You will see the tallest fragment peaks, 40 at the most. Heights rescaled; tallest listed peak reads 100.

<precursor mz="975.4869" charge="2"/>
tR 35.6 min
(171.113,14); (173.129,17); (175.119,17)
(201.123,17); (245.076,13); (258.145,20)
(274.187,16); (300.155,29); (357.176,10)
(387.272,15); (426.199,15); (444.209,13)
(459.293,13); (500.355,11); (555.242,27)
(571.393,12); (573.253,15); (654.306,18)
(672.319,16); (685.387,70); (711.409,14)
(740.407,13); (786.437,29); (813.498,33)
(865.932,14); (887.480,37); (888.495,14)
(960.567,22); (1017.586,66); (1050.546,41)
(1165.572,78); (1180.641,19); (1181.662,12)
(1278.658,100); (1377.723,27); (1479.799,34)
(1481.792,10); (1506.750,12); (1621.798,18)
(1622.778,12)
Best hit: SLGADEVLDYTTPEGAALK
Reliability: very strong, 99%
Other possibilities: none
Mods: none; Elemental formula: C85H136N20O32; Precursor mass error: -1.9 ppm; Intensity explained: 65%; Backbone bonds with an ion: 12 of 18; Protein match: LOW QUALITY PROTEIN: chloroplast envelope quinone oxidoreductase homolog (LOC107815294, A0A1S4C563); Position in protein: 200-218; Precursor neutral mass: 1948.959 Da
Annotation: 171.11 int LG, 173.13 a2, 201.12 b2, 245.08 int DE, 258.15 b3, 300.16 int TTP, 357.18 int LGAD, 426.20 b5-H2O, 444.21 b5, 459.29 y5, 555.24 b6-H2O, 573.25 b6, 654.31 b7-H2O, 672.32 b7, 685.39 y7, 786.44 y8, 887.48 y9, 1050.55 y10, 1165.57 y11, 1278.66 y12, 1377.72 y13, 1621.80 y15

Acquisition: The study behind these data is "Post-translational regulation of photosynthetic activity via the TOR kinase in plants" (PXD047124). Organism of origin: Nicotiana benthamiana. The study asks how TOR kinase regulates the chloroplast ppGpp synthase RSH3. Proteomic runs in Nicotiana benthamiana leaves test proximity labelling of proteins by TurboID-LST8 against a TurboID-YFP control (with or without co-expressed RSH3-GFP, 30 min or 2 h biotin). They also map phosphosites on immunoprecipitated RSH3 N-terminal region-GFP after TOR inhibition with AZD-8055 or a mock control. Experimental condition: material: leaf; treatment: biotin labelling; extract: streptavidin enrichment of biotinylated proteins. Digestion was done with trypsin. Acquired on Q Exactive with HCD.